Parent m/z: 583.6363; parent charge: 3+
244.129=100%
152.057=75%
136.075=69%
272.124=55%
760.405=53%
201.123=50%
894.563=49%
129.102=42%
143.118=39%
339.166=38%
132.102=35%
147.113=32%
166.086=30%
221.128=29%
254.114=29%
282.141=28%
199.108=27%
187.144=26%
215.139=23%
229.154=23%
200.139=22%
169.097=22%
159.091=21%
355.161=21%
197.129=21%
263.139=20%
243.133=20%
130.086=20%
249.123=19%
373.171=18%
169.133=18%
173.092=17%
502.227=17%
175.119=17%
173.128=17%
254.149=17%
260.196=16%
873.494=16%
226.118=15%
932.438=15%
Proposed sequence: (+57.02)-DVTFSPATIEEELIK, medium, 65%; or D(+57.02)VTFSPATIEEELIK, very low, 10%
Neutral mass: 1747.887 Da
Fragment matches for the first candidate:
147.113: y1
260.196: y2
187.144: y3++
760.405: y6
873.494: y7
272.124: b2
373.171: b3
129.102: y1-H2O
130.086: y1-NH3
254.114: b2-H2O
355.161: b3-H2O
502.227: b4-H2O
244.129: a2

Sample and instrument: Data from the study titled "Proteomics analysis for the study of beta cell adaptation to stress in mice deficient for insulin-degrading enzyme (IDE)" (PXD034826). Sampled organism(s): Mus musculus. Sample details: strain: NOD; material: pancreatic islets. Digestion was done with trypsin. The experiment used timsTOF as its mass spectrometer. Fragment m/z values are singly charged equivalents where a charge could be assigned, and as recorded otherwise.